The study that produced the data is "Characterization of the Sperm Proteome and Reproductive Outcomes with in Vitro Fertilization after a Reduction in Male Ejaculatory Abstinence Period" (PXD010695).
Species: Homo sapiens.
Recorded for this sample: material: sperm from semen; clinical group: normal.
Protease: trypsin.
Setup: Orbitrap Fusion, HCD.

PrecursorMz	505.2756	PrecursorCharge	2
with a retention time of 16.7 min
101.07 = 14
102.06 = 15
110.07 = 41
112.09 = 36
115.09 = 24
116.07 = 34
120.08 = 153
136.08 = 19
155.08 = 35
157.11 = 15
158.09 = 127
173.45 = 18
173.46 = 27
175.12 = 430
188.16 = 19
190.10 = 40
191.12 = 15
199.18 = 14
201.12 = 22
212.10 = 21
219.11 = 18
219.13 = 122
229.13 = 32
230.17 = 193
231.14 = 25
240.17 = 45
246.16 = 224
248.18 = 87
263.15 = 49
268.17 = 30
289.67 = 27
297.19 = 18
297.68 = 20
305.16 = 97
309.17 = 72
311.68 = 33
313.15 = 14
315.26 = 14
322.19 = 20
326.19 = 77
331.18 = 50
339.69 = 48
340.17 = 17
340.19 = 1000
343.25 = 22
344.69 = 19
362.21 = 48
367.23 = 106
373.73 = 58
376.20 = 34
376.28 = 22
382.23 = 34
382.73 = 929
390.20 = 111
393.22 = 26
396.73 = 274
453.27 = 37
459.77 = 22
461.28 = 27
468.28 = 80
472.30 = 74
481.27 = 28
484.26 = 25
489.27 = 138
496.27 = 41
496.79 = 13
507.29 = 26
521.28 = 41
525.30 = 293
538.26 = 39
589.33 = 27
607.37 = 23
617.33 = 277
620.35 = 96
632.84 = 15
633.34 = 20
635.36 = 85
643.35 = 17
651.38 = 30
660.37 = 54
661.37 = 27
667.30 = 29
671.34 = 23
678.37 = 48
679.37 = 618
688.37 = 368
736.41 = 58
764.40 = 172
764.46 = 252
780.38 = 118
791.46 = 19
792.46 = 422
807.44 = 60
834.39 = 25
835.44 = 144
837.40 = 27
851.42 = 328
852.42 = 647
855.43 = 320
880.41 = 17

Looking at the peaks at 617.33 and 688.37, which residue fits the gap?
The spacing comes out at 71.04. That corresponds to alanine (A), residue mass 71.04.

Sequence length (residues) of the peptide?
Residue count: 7.

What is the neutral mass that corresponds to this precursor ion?
1008.537 Da, where the mass equals 2 times (m/z − 1.00728).

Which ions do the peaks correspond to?
101.07 immonium Q, 112.09 immonium R-NH3, 120.08 immonium F, 157.11 y1-H2O, 158.09 y1-NH3, 175.12 y1, 230.17 whole tag, 305.16 y2-NH3, 322.19 y2, 376.20 y3-NH3, 393.22 y3, 461.28 a3, 489.27 b3, 496.27 p-H2O 2+, 521.28 y4, 589.33 a4, 617.33 b4, 660.37 a5, 671.34 b5-NH3, 688.37 b5, 807.44 a6, 835.44 b6

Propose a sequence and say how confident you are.
[TMT6plex]-MAGQAFR (prob. 0.90)

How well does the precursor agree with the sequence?
The expected m/z is 505.2762, making the error -1.1 ppm.

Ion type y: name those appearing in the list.
y1, y2, y3 and y4.